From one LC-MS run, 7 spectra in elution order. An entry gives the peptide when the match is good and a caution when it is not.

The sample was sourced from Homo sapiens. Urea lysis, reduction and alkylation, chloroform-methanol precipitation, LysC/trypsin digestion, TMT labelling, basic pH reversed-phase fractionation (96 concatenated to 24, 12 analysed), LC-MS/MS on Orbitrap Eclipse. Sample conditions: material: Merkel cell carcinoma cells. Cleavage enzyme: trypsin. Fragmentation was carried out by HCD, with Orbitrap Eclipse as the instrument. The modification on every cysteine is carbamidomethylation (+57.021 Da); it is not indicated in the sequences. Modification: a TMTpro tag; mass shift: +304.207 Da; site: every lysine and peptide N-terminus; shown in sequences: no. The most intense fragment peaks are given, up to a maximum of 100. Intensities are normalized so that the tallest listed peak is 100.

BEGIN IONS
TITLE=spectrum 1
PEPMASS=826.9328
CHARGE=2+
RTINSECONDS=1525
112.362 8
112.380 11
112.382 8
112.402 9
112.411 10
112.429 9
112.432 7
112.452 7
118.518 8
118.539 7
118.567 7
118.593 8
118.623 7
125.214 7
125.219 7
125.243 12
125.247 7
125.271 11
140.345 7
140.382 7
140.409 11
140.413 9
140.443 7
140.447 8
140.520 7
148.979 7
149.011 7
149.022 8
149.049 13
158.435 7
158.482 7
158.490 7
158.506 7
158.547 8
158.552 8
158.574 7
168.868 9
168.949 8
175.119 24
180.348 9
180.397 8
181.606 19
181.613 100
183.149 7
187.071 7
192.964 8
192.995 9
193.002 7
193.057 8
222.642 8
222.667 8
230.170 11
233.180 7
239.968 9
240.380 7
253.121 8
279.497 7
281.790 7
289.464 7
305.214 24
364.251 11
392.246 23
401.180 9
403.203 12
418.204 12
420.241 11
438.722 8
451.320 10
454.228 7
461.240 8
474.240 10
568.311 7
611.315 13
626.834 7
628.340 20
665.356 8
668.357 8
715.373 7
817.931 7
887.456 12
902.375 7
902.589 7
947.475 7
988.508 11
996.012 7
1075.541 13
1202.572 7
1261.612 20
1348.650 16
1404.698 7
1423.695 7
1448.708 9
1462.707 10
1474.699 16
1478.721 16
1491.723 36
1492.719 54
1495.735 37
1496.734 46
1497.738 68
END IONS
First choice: SWSTATSPLGGER
Probability correct: 0.99
Elemental formula: C65[13C]7H114N18[15N]2O24
Monoisotopic mass: 1651.8490 Da
Explained intensity: 18%
Bonds covered: 8 of 12
Matched peaks: {"cleaved tag": 305.214, "y(1)": 175.119, "b(1)": 392.246, "y(6)": 628.340, "y(12)": 1261.612, "y(11)": 1075.541, "y(6)-NH3": 611.315, "y(4)": 418.204, "y(9)": 887.456, "y(10)": 988.508, "a(1)": 364.251, "y(4)-NH3": 401.180, "b(3)": 665.356, "parent-H2O 2+": 817.931, "y(7)": 715.373}

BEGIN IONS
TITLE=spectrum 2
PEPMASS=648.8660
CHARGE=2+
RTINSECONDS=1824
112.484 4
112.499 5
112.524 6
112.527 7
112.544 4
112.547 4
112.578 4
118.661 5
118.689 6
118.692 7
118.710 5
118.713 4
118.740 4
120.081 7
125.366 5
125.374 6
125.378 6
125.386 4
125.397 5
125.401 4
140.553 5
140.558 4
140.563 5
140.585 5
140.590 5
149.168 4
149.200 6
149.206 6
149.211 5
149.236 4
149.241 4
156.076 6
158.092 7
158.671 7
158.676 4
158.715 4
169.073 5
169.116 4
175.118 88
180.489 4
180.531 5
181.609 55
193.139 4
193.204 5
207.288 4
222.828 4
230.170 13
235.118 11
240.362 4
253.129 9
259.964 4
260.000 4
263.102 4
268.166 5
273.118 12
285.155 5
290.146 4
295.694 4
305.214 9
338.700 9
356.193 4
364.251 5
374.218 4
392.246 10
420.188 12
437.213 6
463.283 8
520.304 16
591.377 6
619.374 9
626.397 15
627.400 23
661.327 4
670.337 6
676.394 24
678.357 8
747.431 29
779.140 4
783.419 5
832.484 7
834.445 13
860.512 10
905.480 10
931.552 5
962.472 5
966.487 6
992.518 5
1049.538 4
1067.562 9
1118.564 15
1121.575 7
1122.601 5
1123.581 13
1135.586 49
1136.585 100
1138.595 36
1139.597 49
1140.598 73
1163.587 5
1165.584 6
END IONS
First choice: SAGVGAIFDR
Probability correct: 0.99
Elemental formula: C51[13C]7H94N14[15N]2O17
Monoisotopic mass: 1295.7158 Da
Explained intensity: 28%
Bonds covered: 9 of 9
Matched peaks: {"y(1)": 175.118, "b(6)": 747.431, "b(5)": 676.394, "b(3)": 520.304, "y(8)": 834.445, "y(3)-NH3": 420.188, "y(2)-NH3": 273.118, "y(9)": 905.480, "b(1)": 392.246, "b(7)": 860.512, "cleaved tag": 305.214, "b(4)": 619.374, "b(2)": 463.283, "y(6)": 678.357, "y(1)-NH3": 158.092, "immonium F": 120.081, "a(4)": 591.377, "y(3)": 437.213, "b(9)": 1122.601, "int AGVG": 285.155, "a(1)": 364.251, "y(6)-NH3": 661.327, "y(2)": 290.146}

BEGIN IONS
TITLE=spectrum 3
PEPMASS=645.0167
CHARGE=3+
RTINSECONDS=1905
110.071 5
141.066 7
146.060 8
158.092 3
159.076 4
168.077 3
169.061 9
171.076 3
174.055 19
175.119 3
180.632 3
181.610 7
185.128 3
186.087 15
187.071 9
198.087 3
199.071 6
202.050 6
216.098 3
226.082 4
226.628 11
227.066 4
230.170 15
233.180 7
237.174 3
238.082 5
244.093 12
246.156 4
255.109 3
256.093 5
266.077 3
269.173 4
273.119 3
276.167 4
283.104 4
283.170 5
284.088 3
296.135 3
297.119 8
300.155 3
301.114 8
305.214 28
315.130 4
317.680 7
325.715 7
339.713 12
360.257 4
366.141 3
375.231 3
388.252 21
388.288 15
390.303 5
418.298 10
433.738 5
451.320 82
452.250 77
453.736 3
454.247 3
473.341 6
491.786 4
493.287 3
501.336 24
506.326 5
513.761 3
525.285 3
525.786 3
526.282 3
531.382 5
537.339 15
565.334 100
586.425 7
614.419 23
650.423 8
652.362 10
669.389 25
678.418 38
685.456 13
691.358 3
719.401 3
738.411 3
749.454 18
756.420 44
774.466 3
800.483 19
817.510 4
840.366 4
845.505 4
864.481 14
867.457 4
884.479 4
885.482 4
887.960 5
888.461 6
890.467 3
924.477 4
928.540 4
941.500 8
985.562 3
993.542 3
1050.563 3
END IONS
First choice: M(+15.99)LLADQGQSW(+31.99)K
Probability correct: 0.90
Elemental formula: C72[13C]14H139N17[15N]4O26S
Monoisotopic mass: 1932.0272 Da
Explained intensity: 65%
Bonds covered: 10 of 10
Matched peaks: {"b(2)": 565.334, "y(1)": 451.320, "b(1)": 452.250, "y(3)": 756.420, "b(3)": 678.418, "cleaved tag": 305.214, "y(2)": 669.389, "b(2)-CH4SO": 501.336, "b(3)-CH4SO": 614.419, "b(5)-CH4SO": 800.483, "b(4)": 749.454, "a(2)": 537.339, "int QG": 186.087, "b(5)": 864.481, "b(4)-CH4SO": 685.456, "int DQ": 244.093, "y(2)-NH3": 652.362, "int AD": 187.071, "int DQG": 301.114, "a(3)": 650.423, "y(5)": 941.500, "y(4)-H2O 2+": 433.738, "b(6)-CH4SO": 928.540, "int AD-CO": 159.076, "y(4) 13C": 885.482, "y(4)-NH3": 867.457, "y(5)-NH3": 924.477, "int ADQ": 315.130, "y(4)": 884.479, "int QS-H2O": 198.087, "y(6)-H2O 2+": 526.282, "int LAD": 300.155, "int GQS": 273.119, "b(7)-CH4SO": 985.562, "y(3)-H2O": 738.411, "int QS": 216.098, "int LA": 185.128, "int GQS-H2O": 255.109, "int QG-CO": 158.092}

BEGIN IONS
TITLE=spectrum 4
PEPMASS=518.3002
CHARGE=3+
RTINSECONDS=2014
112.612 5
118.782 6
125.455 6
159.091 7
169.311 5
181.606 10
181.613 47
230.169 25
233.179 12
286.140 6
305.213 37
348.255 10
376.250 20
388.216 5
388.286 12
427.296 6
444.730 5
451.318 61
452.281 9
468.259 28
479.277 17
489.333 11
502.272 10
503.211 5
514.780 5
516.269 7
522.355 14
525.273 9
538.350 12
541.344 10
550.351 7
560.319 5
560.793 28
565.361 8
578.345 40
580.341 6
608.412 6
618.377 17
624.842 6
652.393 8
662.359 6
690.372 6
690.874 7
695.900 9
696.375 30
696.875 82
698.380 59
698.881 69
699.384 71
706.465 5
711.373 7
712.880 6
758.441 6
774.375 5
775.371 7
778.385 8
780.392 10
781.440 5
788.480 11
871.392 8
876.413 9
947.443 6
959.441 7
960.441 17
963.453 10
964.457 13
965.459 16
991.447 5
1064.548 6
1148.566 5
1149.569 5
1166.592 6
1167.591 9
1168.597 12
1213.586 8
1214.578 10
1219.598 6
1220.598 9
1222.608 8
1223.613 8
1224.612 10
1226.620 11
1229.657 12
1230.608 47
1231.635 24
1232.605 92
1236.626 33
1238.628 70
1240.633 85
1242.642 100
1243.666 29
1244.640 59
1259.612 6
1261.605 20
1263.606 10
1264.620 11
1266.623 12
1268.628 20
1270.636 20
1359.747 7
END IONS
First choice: ALEYVEAK and a sodium ion in place of a proton (+21.982 Da), position not fixed by the fragments
Probability correct: 0.40
Close rivals: other, 0.60
Matched peaks: {"y(1)": 451.318, "cleaved tag": 305.213, "y(5) 2+": 468.259, "b(1)": 376.250, "b(3)": 618.377, "y(2)": 522.355, "b(2)": 489.333, "a(1)": 348.255, "y(6)": 1064.548, "b(4)": 781.440}

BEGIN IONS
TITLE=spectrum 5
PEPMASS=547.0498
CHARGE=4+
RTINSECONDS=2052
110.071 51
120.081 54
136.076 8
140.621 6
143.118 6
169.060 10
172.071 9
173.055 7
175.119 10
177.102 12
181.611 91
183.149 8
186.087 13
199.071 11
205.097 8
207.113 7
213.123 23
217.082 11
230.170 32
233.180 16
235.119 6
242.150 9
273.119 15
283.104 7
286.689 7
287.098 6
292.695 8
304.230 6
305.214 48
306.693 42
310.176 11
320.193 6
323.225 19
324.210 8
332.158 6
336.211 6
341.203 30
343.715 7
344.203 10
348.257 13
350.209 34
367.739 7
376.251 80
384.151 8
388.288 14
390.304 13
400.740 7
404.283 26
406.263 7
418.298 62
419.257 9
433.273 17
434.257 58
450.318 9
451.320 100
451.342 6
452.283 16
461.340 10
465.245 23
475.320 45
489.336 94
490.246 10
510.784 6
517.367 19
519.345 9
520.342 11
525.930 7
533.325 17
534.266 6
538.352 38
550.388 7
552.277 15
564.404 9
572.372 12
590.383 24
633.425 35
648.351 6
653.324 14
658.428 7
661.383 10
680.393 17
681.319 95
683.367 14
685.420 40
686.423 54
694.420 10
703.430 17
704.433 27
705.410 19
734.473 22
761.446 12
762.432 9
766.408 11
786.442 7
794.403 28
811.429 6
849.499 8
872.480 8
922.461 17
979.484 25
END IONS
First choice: no reliable match

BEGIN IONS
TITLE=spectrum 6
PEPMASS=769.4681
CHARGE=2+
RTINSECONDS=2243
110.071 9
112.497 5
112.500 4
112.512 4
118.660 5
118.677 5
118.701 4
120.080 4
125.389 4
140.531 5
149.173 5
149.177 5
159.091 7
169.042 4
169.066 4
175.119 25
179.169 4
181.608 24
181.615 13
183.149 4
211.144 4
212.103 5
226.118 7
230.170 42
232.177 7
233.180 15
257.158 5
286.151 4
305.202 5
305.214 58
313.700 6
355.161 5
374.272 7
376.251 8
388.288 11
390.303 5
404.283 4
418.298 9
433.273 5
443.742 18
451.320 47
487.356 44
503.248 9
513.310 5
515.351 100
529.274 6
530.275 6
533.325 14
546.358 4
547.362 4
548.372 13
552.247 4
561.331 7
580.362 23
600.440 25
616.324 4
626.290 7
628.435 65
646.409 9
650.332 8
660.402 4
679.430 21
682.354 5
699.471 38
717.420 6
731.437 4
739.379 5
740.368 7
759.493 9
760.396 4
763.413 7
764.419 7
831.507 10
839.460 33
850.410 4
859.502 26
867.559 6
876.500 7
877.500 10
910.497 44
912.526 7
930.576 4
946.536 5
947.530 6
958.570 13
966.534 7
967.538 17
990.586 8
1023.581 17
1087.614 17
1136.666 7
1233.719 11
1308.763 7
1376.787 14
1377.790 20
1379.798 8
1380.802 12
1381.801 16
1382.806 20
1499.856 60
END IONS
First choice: PLIACVEK
Probability correct: 0.99
Elemental formula: C57[13C]14H122N12[15N]4O18S
Monoisotopic mass: 1536.9195 Da
Explained intensity: 46%
Bonds covered: 7 of 7
Matched peaks: {"b(2)": 515.351, "b(3)": 628.435, "cleaved tag": 305.214, "y(1)": 451.320, "a(2)": 487.356, "y(5)": 910.497, "b(4)": 699.471, "y(4)": 839.460, "b(5)": 859.502, "a(3)": 600.440, "y(2)": 580.362, "y(3)": 679.430, "y(6)": 1023.581, "b(7)": 1087.614, "b(6)": 958.570, "a(5)": 831.507, "y(7)": 1136.666, "a(1)": 374.272, "a(6)": 930.576}

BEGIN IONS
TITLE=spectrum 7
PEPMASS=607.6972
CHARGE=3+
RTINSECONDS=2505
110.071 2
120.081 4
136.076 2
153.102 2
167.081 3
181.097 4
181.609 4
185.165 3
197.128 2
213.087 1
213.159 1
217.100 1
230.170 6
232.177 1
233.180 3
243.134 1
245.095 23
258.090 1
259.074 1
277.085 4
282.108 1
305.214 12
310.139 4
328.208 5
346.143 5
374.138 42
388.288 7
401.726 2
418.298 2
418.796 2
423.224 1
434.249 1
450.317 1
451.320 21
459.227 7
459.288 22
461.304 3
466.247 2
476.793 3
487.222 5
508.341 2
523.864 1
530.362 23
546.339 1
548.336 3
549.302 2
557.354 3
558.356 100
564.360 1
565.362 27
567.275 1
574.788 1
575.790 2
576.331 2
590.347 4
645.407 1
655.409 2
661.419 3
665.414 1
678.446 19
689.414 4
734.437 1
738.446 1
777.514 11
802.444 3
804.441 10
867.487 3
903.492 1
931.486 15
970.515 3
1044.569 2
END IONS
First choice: PGVPM(+15.99)EIVLNK
Probability correct: 0.99
Elemental formula: C70[13C]14H143N15[15N]4O22S
Monoisotopic mass: 1820.0727 Da
Explained intensity: 75%
Bonds covered: 9 of 10
Matched peaks: {"b(3)": 558.356, "int PM(+15.99)E": 374.138, "y(2)": 565.362, "a(3)": 530.362, "int PM(+15.99)": 245.095, "b(2)": 459.288, "y(1)": 451.320, "y(3)": 678.446, "b(6)": 931.486, "cleaved tag": 305.214, "y(4)": 777.514, "int PM(+15.99)EI": 487.222, "int M(+15.99)E": 277.085, "b(6)-CH4SO": 867.487, "b(5)": 802.444, "y(2)-NH3": 548.336, "int IV-CO": 185.165, "y(3)-NH3": 661.419, "int VP": 197.128, "b(4)": 655.409, "b(7)": 1044.569, "b(5)-CH4SO": 738.446, "int M(+15.99)E-H2O": 259.074, "int IV": 213.159, "a(6)": 903.492, "int EI": 243.134, "int PM(+15.99)-CO": 217.100}